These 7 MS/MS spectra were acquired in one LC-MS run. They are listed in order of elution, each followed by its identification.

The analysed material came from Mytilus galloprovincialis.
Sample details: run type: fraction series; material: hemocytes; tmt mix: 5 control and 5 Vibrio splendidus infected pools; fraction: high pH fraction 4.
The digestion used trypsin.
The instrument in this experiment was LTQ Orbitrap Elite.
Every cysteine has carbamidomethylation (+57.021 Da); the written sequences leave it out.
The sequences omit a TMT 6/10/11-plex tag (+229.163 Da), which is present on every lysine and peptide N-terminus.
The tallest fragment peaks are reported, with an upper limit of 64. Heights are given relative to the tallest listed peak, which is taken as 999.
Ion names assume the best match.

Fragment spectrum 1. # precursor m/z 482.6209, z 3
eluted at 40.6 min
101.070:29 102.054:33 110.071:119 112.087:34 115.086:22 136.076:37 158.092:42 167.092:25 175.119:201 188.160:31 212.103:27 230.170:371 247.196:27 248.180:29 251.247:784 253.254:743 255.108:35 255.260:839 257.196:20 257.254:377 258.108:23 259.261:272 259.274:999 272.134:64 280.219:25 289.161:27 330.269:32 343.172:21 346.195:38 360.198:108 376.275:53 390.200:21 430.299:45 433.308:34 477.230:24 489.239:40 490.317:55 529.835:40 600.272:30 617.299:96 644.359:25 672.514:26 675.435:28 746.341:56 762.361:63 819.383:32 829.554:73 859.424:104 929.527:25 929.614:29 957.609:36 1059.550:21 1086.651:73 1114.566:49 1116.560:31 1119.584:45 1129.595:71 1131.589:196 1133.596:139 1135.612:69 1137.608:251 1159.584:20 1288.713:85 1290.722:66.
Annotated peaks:
- imm. Q, 101.070
- imm. E, 102.054
- imm. R-17, 112.087
- y1-17, 158.092
- y1, 175.119
- intact tag, 230.170
- y2-17, 272.134
- y2, 289.161
- y3-17, 343.172
- y3, 360.198
- y4, 489.239
- y5-17, 600.272
- y5, 617.299
- a2, 672.514
- y6, 746.341
- b3, 829.554
- y7, 859.424
- a4, 929.614
- b4, 957.609
- b5, 1086.651
Hits:
- KLEQEANR, 90%
Modifications: only the fixed ones
Precursor error: +0.3 ppm
Backbone bonds with an ion: 7 of 7
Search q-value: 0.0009
Taxon: Mytilus galloprovincialis

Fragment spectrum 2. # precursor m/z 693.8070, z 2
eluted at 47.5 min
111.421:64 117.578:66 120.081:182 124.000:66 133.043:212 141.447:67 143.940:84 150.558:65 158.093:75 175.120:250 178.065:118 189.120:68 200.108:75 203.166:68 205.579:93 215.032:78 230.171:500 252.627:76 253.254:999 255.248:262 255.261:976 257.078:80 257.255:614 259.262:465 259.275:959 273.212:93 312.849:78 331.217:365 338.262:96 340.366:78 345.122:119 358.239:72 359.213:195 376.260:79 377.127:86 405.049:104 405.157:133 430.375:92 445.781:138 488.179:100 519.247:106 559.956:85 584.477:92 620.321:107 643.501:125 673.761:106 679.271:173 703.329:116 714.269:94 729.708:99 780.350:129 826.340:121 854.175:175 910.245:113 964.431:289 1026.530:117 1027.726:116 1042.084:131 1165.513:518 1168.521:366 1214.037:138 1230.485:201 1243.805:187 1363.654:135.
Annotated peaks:
- imm. F, 120.081
- imm. C(cam), 133.043
- y1-17, 158.093
- y1, 175.120
- intact tag, 230.171
- a1, 331.217
- b1, 359.213
- b2, 519.247
- b3, 679.271
- b4, 826.340
Hits:
- ECCFNSNAR, 90%
Modifications: only the fixed ones
Precursor error: -1.8 ppm
Backbone bonds with an ion: 5 of 8
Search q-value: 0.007
Taxon: Mytilus galloprovincialis

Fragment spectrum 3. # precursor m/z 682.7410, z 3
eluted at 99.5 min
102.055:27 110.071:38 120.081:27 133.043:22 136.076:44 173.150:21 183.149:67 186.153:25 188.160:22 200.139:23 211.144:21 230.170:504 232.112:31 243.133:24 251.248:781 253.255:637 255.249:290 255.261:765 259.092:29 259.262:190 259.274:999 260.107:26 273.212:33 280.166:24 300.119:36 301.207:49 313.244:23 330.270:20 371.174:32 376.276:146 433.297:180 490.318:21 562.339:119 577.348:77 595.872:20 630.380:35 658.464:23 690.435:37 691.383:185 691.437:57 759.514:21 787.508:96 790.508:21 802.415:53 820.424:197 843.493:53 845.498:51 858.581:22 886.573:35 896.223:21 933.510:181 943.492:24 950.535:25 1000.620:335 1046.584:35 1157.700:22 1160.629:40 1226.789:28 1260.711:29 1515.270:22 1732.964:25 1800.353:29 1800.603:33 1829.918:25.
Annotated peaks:
- imm. E, 102.055
- intact tag, 230.170
- a1, 273.212
- b1, 301.207
- y1, 376.276
- y2, 433.297
- y3, 562.339
- b2, 658.464
- y4, 691.383
- a3, 759.514
- b3, 787.508
- y5-18, 802.415
- y5, 820.424
- a4, 858.581
- b4, 886.573
- y6, 933.510
- b5, 1000.620
- y7, 1046.584
- y8, 1160.629
- b7, 1226.789
Hits:
- AKEVNILEEEGK, 99%
Modifications: only the fixed ones
Precursor error: +1.7 ppm
Backbone bonds with an ion: 11 of 11
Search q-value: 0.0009
Taxon: Mytilus galloprovincialis

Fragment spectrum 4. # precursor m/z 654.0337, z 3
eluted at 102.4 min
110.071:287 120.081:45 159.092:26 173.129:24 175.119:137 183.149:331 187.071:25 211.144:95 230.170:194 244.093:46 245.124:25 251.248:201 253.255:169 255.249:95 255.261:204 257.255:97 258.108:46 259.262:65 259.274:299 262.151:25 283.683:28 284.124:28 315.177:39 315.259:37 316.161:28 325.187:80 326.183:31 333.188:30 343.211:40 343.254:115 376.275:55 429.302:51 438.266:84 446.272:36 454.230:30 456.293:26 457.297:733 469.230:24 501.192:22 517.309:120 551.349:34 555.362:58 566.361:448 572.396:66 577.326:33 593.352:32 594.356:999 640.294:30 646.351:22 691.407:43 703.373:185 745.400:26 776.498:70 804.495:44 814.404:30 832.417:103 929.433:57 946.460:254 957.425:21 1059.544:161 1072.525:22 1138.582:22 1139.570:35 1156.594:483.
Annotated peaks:
- imm. H, 110.071
- y1, 175.119
- internal PL-28, 183.149
- internal EG, 187.071
- internal PL, 211.144
- intact tag, 230.170
- internal NE, 244.093
- y2-17, 245.124
- internal GEA, 258.108
- y2, 262.151
- y3-18, 315.177
- a1, 315.259
- y3-17, 316.161
- internal PLN, 325.187
- y3, 333.188
- b1, 343.254
- a2, 429.302
- y4, 446.272
- internal PLNE, 454.230
- b2, 457.297
- y5, 517.309
- a3, 566.361
- b3-17, 577.326
- b3, 594.356
- internal PLNEGE, 640.294
- y6, 646.351
- b4, 691.407
- y7, 703.373
- a5, 776.498
- b5, 804.495
- y8-18, 814.404
- y8, 832.417
- y9-17, 929.433
- y9, 946.460
- y10, 1059.544
- y11-18, 1138.582
- y11-17, 1139.570
- y11, 1156.594
Hits:
- LNHPLPLNEGEALASR, 99%
Modifications: only the fixed ones
Precursor error: +2.7 ppm
Backbone bonds with an ion: 15 of 15
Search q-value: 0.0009
Taxon: Mytilus galloprovincialis

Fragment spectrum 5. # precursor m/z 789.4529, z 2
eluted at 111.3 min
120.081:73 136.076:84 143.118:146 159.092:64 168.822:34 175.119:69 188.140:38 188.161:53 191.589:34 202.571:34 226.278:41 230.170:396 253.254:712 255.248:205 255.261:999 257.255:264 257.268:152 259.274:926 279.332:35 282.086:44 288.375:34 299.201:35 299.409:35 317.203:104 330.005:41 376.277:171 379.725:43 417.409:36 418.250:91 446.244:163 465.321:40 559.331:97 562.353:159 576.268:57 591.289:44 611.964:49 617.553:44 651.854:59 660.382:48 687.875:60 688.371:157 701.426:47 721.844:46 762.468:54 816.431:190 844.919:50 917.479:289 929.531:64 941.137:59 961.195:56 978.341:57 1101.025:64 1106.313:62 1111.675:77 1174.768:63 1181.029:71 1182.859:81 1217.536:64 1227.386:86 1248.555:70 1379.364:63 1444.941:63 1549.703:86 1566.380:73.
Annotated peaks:
- imm. W, 159.092
- intact tag, 230.170
- b1, 317.203
- y1, 376.277
- a2, 418.250
- b2, 446.244
- b3, 559.331
- y2, 562.353
- a4, 660.382
- b4, 688.371
- y4, 762.468
- b5, 816.431
- b6, 917.479
Hits:
- SEIEQTVWK, 99%
Modifications: only the fixed ones
Precursor error: +2.9 ppm
Backbone bonds with an ion: 8 of 8
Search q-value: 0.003
Taxon: Mytilus galloprovincialis

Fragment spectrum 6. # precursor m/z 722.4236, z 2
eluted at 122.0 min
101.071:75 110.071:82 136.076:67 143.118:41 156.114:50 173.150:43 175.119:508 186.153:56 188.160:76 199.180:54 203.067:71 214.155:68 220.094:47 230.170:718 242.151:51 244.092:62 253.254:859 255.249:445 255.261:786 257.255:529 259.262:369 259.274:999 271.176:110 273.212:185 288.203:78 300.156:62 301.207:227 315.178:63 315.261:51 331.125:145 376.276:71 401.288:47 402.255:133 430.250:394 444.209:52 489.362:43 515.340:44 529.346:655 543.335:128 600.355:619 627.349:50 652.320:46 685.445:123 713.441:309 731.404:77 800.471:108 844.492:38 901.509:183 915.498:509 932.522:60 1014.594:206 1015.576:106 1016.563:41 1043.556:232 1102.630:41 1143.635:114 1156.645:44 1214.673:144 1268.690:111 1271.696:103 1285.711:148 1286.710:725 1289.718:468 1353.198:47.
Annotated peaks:
- imm. Q, 101.071
- y1, 175.119
- intact tag, 230.170
- y2-17, 271.176
- a1, 273.212
- y2, 288.203
- internal ELG, 300.156
- b1, 301.207
- internal SDQ, 331.125
- y3, 401.288
- a2, 402.255
- b2, 430.250
- internal ISDQ, 444.209
- a3, 515.340
- y4, 529.346
- b3, 543.335
- b4, 600.355
- y5-17, 627.349
- a5, 685.445
- b5, 713.441
- y6, 731.404
- b6, 800.471
- y7, 844.492
- y8, 901.509
- b7, 915.498
- y9, 1014.594
- b8, 1043.556
- y10, 1143.635
- b9, 1156.645
Hits:
- AELGISDQLIR, 99%
Modifications: only the fixed ones
Precursor error: +2.1 ppm
Backbone bonds with an ion: 10 of 10
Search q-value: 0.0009

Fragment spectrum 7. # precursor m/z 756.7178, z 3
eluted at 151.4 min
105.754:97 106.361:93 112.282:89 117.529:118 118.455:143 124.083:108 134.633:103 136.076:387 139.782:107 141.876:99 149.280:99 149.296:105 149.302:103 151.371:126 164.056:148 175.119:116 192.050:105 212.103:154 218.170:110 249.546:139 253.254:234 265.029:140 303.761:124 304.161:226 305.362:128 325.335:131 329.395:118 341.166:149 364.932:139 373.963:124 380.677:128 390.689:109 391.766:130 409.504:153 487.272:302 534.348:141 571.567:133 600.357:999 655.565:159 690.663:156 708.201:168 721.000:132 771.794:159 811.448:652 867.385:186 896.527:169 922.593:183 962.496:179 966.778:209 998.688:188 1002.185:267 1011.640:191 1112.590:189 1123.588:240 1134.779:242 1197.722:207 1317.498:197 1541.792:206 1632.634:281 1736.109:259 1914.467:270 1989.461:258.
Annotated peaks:
- imm. Y, 136.076
- y1, 175.119
- y2, 304.161
- b3, 487.272
- b4, 600.357
- b6, 811.448
- y7, 867.385
Hits:
- ADALPNIYTNVGLDYDER, 90%
Modifications: only the fixed ones
Precursor error: +1.9 ppm
Backbone bonds with an ion: 6 of 17
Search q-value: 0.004
Taxon: Mytilus galloprovincialis